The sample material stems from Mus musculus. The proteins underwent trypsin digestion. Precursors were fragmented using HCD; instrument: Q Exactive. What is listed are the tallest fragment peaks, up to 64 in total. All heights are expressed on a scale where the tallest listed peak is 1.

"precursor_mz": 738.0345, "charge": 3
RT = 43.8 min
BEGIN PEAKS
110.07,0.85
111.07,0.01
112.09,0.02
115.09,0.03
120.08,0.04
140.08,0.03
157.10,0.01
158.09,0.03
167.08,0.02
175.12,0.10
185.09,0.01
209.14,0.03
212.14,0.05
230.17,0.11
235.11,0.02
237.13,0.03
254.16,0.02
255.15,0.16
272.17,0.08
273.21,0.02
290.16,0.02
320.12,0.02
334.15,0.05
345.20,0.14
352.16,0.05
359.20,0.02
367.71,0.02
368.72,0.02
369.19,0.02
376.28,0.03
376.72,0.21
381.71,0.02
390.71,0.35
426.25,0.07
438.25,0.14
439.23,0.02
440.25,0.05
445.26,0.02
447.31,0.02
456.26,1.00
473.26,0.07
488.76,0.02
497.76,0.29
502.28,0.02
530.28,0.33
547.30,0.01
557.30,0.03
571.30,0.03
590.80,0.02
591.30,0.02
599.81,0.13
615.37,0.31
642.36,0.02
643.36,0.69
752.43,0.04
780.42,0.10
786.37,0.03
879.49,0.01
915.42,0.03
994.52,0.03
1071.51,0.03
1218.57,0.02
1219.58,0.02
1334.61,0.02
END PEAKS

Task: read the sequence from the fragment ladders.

The precursor at m/z 738.0345, charge 3+, has a neutral mass of 2211.082 Da.

y ions: C-terminus first, starting mass water plus a proton (19.018):
y1 175.12: +156.10 = R
y2 272.17: +97.05 = P
y3 359.20: +87.03 = S
y4 456.26: +97.06 = P
y? 786.37: +330.11 = unidentified residues
y? 915.42: +129.05 = E
y? 1071.51: +156.09 = perhaps R, or G + V (order unknown)
y? 1218.57: +147.06 = F
Delta mass, final y ion to intact peptide (MH+): 993.52 = unidentified residues

b ladder as read from the N-terminus, with a proton (1.007) as the base:
b1 345.20: +344.19 = D with the terminal +229.16
b2 473.26: +128.06 = Q
b3 530.28: +57.02 = G
b4 643.36: +113.08 = L/I
b5 780.42: +137.06 = H
b6 879.49: +99.07 = V
b7 994.52: +115.03 = D

That gives (tmt)-DQGLHVDF<156.09>E<330.11>PSPR; these steps do not settle the rest. L = Leu or Ile.

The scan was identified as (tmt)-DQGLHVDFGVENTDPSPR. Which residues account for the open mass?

GV weighs 156.090, for the gap of 156.09.
NTD weighs 330.118, for the gap of 330.11.
The peptide's calculated mass is 2211.076 Da.

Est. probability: 99%
Fragment assignments: 110.07 imm. H, 112.09 imm. R-NH3, 120.08 imm. F, 157.10 int(GV), 158.09 y1-NH3, 167.08 int(PS-H2O), 175.12 y1, 185.09 int(PS), 209.14 int(HV-CO), 230.17 whole tag, 237.13 int(HV), 254.16 y2-H2O, 255.15 y2-NH3, 272.17 y2, 320.12 int(DFG), 345.20 b1, 352.16 int(HVD), 359.20 y3, 381.71 b5-H2O++, 390.71 b5++, 438.25 y4-H2O, 439.23 y4-NH3, 440.25 b6++, 445.26 a2, 456.26 y4, 473.26 b2, 488.76 b7-H2O++, 497.76 b7++, 502.28 a3, 530.28 b3, 571.30 b8++, 590.80 b9-H2O++, 591.30 b9-H2O++ iso1, 599.81 b9++, 615.37 a4, 643.36 b4, 752.43 a5, 780.42 b5, 786.37 y7, 879.49 b6, 915.42 y8, 994.52 b7, 1071.51 y10, 1218.57 y11, 1219.58 y11 iso1